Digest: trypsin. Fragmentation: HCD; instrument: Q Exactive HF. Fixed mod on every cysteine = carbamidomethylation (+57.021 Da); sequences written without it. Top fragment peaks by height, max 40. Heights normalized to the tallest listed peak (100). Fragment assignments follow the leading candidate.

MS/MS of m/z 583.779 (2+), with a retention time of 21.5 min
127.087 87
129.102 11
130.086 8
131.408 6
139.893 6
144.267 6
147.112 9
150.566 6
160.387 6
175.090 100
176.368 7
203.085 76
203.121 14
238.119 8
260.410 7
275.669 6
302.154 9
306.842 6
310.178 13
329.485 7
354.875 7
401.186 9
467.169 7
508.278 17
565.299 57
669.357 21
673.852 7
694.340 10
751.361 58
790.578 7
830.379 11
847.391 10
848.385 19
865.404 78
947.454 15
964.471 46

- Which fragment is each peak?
  147.112 = y1 | 310.178 = y2 | 508.278 = y4 | 565.299 = y5 | 694.340 = y6 | 751.361 = y7 | 865.404 = y8 | 964.471 = y9 | 203.085 = b2 | 302.154 = b3 | 129.102 = y1-H2O | 130.086 = y1-NH3 | 847.391 = y8-H2O | 848.385 = y8-NH3 | 947.454 = y9-NH3 | 175.090 = a2

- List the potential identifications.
  AMVNGEGPTYK, high

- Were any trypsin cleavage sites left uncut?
  No missed cleavages.

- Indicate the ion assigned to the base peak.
  m/z 175.090 is a2: the first 2 residues (AM), charge 1+, minus CO.

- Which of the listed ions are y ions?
  y1, y2, y4, y5, y6, y7, y8 and y9.

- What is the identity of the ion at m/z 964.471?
  m/z 964.471 corresponds to y9, i.e. the last 9 residues (VNGEGPTYK), charge 1+.